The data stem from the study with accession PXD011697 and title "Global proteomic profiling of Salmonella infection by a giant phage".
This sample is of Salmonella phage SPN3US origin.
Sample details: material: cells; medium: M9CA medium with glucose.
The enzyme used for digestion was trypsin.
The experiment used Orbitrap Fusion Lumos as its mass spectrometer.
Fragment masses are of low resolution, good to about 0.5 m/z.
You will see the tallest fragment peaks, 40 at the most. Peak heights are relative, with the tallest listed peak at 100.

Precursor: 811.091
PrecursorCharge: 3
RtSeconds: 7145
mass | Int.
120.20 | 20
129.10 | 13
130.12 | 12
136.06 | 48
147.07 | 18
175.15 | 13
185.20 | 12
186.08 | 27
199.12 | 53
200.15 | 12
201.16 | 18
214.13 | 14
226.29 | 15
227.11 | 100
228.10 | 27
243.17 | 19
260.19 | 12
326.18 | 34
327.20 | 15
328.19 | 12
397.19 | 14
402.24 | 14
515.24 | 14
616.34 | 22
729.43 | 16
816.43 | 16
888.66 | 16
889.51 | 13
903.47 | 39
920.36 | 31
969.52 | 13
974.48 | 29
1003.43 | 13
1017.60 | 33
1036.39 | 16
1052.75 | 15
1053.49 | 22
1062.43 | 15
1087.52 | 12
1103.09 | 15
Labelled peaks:
175.15: y1
402.24: y3
515.24: y4
616.34: y5
729.43: y6
816.43: y7
903.47: y8
974.48: y9
1087.52: y10
1052.75: y20²⁺
214.13: b2
1003.43: b10
186.08: a2
Likeliest peptide: NVNADMATGEIEVLASSLTIINR [99%]
PTMs: none | Explained intensity: 28% | Cleavages seen: 12 of 22 | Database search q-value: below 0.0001 | Observed mass: 2430.251 Da